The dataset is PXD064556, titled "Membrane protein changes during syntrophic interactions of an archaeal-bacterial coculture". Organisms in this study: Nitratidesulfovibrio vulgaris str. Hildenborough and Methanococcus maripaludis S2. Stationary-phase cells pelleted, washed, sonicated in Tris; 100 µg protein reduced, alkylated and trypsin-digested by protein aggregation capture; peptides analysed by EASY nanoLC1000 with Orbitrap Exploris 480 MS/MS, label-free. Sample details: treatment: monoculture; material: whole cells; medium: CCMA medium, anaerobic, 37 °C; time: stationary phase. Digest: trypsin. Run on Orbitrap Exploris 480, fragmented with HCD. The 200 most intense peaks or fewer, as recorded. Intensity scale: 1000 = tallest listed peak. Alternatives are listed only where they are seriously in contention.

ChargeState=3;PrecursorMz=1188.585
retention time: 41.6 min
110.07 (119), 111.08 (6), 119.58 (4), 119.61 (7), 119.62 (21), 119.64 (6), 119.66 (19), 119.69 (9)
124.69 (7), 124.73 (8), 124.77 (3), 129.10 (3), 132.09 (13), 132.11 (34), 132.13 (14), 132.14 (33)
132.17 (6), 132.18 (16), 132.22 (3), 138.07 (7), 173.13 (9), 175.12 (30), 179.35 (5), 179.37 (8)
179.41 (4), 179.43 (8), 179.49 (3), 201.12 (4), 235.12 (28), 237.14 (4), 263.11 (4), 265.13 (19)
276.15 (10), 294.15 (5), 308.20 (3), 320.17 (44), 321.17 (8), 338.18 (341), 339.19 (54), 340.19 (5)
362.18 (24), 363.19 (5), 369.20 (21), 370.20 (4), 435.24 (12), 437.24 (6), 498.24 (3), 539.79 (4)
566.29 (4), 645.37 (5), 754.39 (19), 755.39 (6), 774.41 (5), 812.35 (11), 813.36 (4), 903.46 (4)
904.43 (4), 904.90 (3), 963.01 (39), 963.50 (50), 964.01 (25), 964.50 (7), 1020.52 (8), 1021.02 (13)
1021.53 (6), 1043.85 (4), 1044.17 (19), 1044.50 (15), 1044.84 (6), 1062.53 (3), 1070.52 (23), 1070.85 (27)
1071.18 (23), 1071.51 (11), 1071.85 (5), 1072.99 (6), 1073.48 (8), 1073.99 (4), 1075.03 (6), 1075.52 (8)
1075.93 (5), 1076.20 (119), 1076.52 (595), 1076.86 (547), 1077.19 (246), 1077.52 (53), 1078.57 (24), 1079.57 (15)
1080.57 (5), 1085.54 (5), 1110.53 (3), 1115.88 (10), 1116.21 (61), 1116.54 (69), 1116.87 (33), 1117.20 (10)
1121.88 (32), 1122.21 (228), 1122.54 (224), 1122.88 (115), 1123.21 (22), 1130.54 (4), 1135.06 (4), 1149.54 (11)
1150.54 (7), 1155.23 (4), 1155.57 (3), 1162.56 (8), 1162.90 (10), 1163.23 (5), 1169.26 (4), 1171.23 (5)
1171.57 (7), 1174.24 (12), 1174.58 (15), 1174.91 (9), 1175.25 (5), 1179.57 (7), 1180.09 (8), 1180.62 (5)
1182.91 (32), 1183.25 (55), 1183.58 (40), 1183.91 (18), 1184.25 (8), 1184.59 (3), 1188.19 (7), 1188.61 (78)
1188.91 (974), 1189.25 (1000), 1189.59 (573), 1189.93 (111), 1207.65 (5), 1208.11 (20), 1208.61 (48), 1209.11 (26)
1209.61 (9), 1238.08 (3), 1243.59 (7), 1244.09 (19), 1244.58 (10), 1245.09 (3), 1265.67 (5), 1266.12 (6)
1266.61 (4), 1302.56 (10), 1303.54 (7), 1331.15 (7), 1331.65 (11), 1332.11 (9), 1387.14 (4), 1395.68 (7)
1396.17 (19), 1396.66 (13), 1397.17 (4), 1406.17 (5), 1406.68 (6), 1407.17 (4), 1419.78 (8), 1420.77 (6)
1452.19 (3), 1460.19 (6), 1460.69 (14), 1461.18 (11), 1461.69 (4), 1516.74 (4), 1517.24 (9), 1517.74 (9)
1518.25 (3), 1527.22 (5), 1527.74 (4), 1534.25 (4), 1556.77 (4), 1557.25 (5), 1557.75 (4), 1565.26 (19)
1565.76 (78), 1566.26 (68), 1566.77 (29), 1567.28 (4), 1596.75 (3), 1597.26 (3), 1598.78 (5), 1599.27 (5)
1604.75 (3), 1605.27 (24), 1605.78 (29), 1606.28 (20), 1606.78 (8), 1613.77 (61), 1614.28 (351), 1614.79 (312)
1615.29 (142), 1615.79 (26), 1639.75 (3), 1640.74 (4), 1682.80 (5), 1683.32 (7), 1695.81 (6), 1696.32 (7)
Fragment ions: imm. H (110.07), imm. H 13C (111.08), a2 (173.13), y1 (175.12), b2 (201.12), HP internal (235.12), VH internal (237.14), PPL internal (308.20), b3-H2O (320.17), b3-H2O 13C (321.17), b3 (338.18), b3 13C (339.19), PLE internal (340.19), y3 (369.20), y3 13C (370.20), b4 (435.24), PPLE internal (437.24), y4 (498.24), y10^2+ (539.79), PPLEE internal (566.29), b6 (645.37), y7 (754.39), y7 13C (755.39), b7 (774.41), b8 (903.46), y17^2+ (963.01), y9-H2O (963.50), y9-H2O 13C (964.50), y18^2+ (1020.52), y18^2+ 13C (1021.02), y18^2+ 13C2 (1021.53), b18^2+ (1072.99), b18^2+ 13C (1073.48), b18^2+ 13C2 (1073.99), y28^3+ (1076.20), y19-NH3^2+ (1076.52), y10 (1078.57), y10 13C (1079.57), y10 13C2 (1080.57), y29^3+ (1121.88), b10 (1149.54), b10 13C (1150.54), precursor-NH3^3+ (1182.91), precursor-NH3^3+ 13C (1183.25), precursor-NH3^3+ 13C2 (1183.58), precursor-NH3^3+ 13C3 (1183.91), y21^2+ (1208.11), y21^2+ 13C (1208.61), y21^2+ 13C2 (1209.11), y21^2+ 13C3 (1209.61), b21^2+ (1243.59), b21^2+ 13C (1244.09), b21^2+ 13C2 (1244.58), b21^2+ 13C3 (1245.09), y23^2+ (1331.15), y23^2+ 13C (1331.65), y24-NH3^2+ (1387.14), b12 (1395.68), y13 (1419.78), y25^2+ (1460.19), b26-H2O^2+ (1460.69), b26-H2O^2+ 13C (1461.18), b26-H2O^2+ 13C2 (1461.69), y26^2+ (1516.74), y26^2+ 13C (1517.24), y26^2+ 13C2 (1517.74), y26^2+ 13C3 (1518.25), y27-NH3^2+ (1556.77), y27^2+ (1565.26), y28-H2O^2+ (1604.75), y28-NH3^2+ (1605.27), y28-NH3^2+ 13C (1605.78), y28-NH3^2+ 13C2 (1606.28), y28-NH3^2+ 13C3 (1606.78), y28^2+ (1613.77), b14 (1639.75), b14 13C (1640.74)
Assignment: TVHPPLEEMDFVEDYARDLVEPLNGAKEGHR
Match probability: 0.90
Next best: -
PTMs: none
Molecular formula: C156H239N43O51S
Calculated monoisotopic mass: 3562.7151 Da
Intensity explained: 27%
Cleavages seen: 17 of 30
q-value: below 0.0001
Organism: Methanococcus maripaludis
Precursor neutral mass: 3562.733 Da
Order not fixed by the main ion series: T1-V2, M9-D10, F11-V12, Y15-D18, L19-E21, P22-N24, G25-K27, G29-H30